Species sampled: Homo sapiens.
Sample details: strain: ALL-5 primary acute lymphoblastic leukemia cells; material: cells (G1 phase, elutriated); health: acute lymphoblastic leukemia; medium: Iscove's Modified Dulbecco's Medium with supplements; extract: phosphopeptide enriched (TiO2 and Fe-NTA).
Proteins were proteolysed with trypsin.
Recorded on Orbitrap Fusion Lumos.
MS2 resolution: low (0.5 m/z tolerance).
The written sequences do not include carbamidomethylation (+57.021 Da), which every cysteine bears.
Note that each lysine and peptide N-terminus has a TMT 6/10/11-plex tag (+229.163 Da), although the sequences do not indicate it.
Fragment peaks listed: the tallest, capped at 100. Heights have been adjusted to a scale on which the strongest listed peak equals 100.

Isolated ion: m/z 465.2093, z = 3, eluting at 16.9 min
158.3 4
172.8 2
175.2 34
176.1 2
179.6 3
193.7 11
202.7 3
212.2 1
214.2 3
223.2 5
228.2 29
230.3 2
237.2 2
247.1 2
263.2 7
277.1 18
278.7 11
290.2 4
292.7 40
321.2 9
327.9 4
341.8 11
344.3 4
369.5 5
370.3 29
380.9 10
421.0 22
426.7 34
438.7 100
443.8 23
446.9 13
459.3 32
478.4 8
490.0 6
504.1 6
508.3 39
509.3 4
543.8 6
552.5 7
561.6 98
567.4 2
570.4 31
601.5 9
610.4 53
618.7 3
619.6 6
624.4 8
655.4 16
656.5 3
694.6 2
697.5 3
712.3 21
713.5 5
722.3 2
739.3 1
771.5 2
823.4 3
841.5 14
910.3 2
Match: RS(ph)EGFSMDR [99%]
PTMs: phosphorylation on S2 | Formula: C51[13C]4H90N16[15N]O21PS | Calculated monoisotopic mass: 1392.6060 Da | Mass error: +0.0 ppm | Share of listed intensity explained: 77% | Neutral mass: 1392.606 Da
Matched peaks:
438.7: b6-H3PO4^2
561.6: b8-H3PO4^2
610.4: b8^2
292.7: b3-H3PO4^2
508.3: y4
175.2: y1
459.3: prec-H2O^3
228.2: b2-H3PO4^2
370.3: b4^2
443.8: b5^2
421.0: y7^2 or y3
712.3: y6
277.1: b2^2
655.4: y5
841.5: y7
341.8: b3^2
193.7: b1^2
321.2: b4-H3PO4^2
601.5: b8-H2O^2
478.4: b6-H2O^2
504.1: b7-H3PO4^2
713.5: y6 iso1
509.3: y4 iso1
290.2: y2
823.4: y7-H2O
656.5: y5 iso1
910.3: y8-H3PO4
722.3: b4-NH3
739.3: b4